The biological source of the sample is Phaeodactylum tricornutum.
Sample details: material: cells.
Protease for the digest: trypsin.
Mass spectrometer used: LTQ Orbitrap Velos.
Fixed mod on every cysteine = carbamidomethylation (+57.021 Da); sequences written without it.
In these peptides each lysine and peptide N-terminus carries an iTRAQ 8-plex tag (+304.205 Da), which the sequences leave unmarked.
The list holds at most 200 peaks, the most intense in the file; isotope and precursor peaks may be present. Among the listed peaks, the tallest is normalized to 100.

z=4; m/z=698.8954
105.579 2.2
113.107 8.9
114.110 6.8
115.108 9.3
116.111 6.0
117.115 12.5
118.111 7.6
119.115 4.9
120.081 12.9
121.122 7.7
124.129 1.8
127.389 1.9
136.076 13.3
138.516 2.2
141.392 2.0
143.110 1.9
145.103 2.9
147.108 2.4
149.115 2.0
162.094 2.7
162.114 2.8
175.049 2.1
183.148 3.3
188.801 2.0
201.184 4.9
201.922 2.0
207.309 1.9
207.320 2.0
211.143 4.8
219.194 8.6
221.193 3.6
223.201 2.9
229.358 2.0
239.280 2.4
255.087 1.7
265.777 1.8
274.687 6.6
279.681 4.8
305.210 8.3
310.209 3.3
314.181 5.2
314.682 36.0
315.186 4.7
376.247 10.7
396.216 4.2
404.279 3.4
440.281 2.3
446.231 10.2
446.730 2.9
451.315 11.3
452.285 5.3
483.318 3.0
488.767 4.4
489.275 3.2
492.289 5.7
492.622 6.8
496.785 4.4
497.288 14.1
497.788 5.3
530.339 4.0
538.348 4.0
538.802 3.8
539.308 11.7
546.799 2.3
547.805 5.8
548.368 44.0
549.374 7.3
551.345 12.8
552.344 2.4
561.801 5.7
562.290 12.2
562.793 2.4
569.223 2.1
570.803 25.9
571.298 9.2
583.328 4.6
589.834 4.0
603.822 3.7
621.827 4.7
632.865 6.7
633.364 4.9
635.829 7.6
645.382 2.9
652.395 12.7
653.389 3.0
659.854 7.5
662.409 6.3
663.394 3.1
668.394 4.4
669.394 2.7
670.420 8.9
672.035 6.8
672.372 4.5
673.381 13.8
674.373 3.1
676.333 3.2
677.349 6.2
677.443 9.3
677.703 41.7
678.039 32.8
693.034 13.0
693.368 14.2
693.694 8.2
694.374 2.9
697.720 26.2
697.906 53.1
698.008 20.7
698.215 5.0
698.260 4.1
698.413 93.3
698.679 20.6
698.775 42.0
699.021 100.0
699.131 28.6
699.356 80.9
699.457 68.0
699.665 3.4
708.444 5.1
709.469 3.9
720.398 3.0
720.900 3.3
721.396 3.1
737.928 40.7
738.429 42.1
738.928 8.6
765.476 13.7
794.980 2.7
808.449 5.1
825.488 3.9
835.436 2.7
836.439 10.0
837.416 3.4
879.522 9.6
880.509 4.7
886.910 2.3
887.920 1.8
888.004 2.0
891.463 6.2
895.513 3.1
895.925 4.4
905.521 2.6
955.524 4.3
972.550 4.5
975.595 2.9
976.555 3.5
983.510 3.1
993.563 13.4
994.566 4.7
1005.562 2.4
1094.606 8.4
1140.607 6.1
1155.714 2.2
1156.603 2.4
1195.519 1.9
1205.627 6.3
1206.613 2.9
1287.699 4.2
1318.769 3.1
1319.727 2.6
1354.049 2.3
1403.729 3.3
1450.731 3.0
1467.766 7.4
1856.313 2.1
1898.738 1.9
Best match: ACIANGLSNIPLVAPTSSDKR (90%)
Modified residues: only the fixed ones
Chemical formula: C106[13C]14H206N34[15N]2O37S
Error: +1.8 ppm
Explained intensity: 15%
Bond coverage: 8 of 20
From protein: Tryptophan synthase (PHATRDRAFT_41702, B7FQI2)
Protein positions: 148-168
Organism: Phaeodactylum tricornutum
Fragment ions: 738.429: y11++ iso1, 737.928: y11++, 117.115: reporter, 376.247: b1, 115.108: reporter, 113.107: reporter, 738.928: y11++ iso2, 1094.606: y7, 305.210: intact tag, 121.122: reporter, 118.111: reporter, 114.110: reporter, 492.622: y11+++ iso1, 632.865: y9++, 1205.627: b9, 891.463: b6, 116.111: reporter, 547.805: y7++, 492.289: y11+++, 633.364: y9++ iso1, 119.115: reporter, 583.328: y8++, 538.802: y7-H2O++, 720.398: b4